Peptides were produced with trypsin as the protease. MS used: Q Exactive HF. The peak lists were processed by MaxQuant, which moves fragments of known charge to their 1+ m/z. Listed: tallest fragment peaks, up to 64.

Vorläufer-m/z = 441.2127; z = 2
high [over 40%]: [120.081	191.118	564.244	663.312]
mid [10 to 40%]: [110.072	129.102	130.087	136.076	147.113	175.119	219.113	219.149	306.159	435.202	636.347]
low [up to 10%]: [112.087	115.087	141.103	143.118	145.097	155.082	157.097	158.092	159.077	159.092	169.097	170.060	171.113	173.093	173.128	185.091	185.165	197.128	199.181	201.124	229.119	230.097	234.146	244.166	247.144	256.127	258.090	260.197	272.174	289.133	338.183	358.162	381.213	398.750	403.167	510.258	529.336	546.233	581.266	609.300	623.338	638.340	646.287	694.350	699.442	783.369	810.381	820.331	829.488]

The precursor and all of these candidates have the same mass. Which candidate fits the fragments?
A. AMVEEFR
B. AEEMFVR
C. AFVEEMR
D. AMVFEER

Option C.

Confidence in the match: high, 99%
Marked peaks: R-NH3 immonium (112.087), F immonium (120.081), y(1)-NH3 (158.092), y(1) (175.119), a(2) (191.118), internal-VE-CO (201.124), b(2) (219.113), internal-FV-CO (219.149), internal-VE (229.119), internal-FV (247.144), y(2)-NH3 (289.133), y(2) (306.159), internal-VEE (358.162), y(3) (435.202), y(4)-H2O (546.233), y(4) (564.244), y(5)-NH3 (646.287), y(5) (663.312), y(6) (810.381)